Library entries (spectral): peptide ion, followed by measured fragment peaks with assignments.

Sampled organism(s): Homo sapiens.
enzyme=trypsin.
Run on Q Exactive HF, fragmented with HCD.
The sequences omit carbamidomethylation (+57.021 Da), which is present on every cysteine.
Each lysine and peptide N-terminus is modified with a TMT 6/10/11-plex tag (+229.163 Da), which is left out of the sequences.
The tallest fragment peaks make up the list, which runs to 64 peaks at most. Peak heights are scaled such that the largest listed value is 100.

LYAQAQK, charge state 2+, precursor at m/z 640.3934
110.072 3
112.087 5
115.087 3
136.076 3 immonium Y
158.093 7
169.097 3
173.150 5
175.119 14
176.160 5
186.153 6
188.160 7
188.166 3
229.167 4
230.171 100 tag ion
230.177 21
245.125 3
248.181 5
252.135 5
262.151 3
270.145 4
315.259 22 a1
343.254 28 b1
359.168 4
376.276 16 y1
430.287 3
431.292 5
478.323 5 a2
504.335 9 y2
506.318 16 b2
517.320 5
518.323 7
575.372 12 y3
577.355 12 b3
612.416 4
677.420 3 a4
686.409 5 y4-NH3
687.417 7
703.431 5 y4
705.414 13 b4
759.422 3 b5-NH3
760.424 5
761.427 6
771.455 3
774.468 8 y5
776.451 5 b5
787.462 3
788.464 5
789.466 8
848.455 4
904.512 3 b6
934.486 5
935.488 10
936.491 10
937.534 9 y6
1048.573 3
1049.575 7
1102.602 3
1103.590 5
1106.601 3
1119.609 8
1120.612 30
1122.672 6
1123.627 13
1124.626 13
Conf.: 99%

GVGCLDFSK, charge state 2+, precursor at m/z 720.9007
110.072 18
120.081 6 immonium F
133.043 5 immonium C(cam)
136.076 4
155.126 3
173.150 12
175.119 7
176.160 5
176.166 4
183.149 5
185.127 7
186.153 9
188.160 9
211.144 7
212.103 4
228.134 4
230.170 100 tag ion
230.176 16
248.181 17
248.187 4
259.197 7 a1
274.187 8
283.140 4
287.191 26 b1
316.218 11
317.209 10
319.210 8
344.213 56
358.265 19 a2
376.276 24 y1
386.260 12 b2
429.302 23
443.281 8 b3
457.297 22
463.308 12 y2
473.328 80
512.303 4
533.335 5
561.330 22
571.345 4
575.318 10 a4
603.312 15 b4
610.376 22 y3
627.291 11
632.403 11
660.398 35
667.434 7
688.400 5 a5
716.397 4 b5
725.403 8 y4
741.333 3
759.467 9
831.423 29 b6
887.525 6
901.363 5
968.562 5
978.492 3 b7
984.593 5
1055.540 5 y7
1056.541 5 y7 M+1
1158.465 6
1282.667 4
1283.668 10
1286.678 9
Conf.: 99%

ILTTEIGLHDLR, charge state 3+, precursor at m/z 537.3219
110.072 47 immonium H
120.081 71
136.076 9
143.118 6
158.093 8 y1-NH3
173.129 6
173.150 5
175.119 33 y1
176.166 5
186.113 5
201.123 9
208.454 6
214.107 11
226.119 83
230.170 52 tag ion
230.177 31
233.165 15
244.129 27
248.181 5
251.150 4 LH internal
253.093 22 HD internal
261.160 5
270.648 23 y4^2+
271.176 5 y2-NH3
288.203 100 y2
290.161 5
308.172 7 GLH internal
311.710 5
315.259 15 a1
343.254 47 b1
366.177 6 LHD internal
368.182 9
376.276 17
384.297 41
391.198 7
403.230 16 y3
423.199 12 GLHD internal
441.311 6
456.338 38 b2
495.328 6
504.334 10
512.355 13
539.376 18 b3-H2O
540.289 15 y4
552.350 8
557.387 30 b3
569.377 76
587.324 12
614.409 7
617.419 5
622.412 4
630.439 5 a4
640.423 28 b4-H2O
653.372 7 y5
658.434 23 b4
682.461 27
710.395 39 y6
757.430 5
759.482 15 a5
769.466 10 b5-H2O
787.477 38 b5
823.479 11 y7
900.560 4 b6
957.582 7 b7
Conf.: 99%